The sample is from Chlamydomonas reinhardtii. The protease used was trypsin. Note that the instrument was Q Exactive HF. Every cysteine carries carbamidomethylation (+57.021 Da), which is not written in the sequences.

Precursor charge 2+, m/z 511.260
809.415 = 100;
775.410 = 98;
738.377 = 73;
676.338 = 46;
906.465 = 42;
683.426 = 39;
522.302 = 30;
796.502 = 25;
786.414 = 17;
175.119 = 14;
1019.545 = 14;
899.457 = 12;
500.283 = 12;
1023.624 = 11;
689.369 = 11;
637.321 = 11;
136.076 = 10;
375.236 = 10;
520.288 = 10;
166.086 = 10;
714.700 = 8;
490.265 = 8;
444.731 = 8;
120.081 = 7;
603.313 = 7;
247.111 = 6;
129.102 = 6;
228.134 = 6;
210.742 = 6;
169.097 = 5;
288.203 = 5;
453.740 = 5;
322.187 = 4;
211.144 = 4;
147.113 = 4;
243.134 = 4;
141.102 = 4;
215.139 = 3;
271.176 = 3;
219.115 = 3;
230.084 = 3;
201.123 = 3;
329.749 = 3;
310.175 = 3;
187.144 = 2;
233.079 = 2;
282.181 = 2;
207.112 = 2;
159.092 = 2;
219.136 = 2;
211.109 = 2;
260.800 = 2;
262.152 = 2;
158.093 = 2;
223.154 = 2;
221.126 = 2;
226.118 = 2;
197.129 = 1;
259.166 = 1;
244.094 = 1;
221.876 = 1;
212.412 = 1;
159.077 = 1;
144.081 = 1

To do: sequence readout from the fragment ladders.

The 2+ precursor at m/z 511.260 corresponds to a neutral mass of 1020.505 Da.

y ions in order from the C-terminus, measured from water plus a proton (19.018):
y1 175.119: +156.101 = R
y2 262.152: +87.033 = S
y3 375.236: +113.084 = L/I
y4 490.265: +115.029 = D
y5 676.338: +186.073 = W
y6 775.410: +99.072 = V
Final y -> MH+: 246.10 = maybe M(+15.99) + V; order not shown

Partial sequence: [246.10]VWDLSR. I and L are not distinguished.

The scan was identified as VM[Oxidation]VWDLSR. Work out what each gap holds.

VM[Oxidation] accounts for the 246.10 gap (calc. 246.104).
Peptide mass: 1020.506 Da (calculated).

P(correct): 0.99
Annotation:
158.09  y1-NH3
159.09  immonium W
175.12  y1
219.12  a2
247.11  b2
262.15  y2
282.18  b3-CH4SO
375.24  y3
490.27  y4
676.34  y5
775.41  y6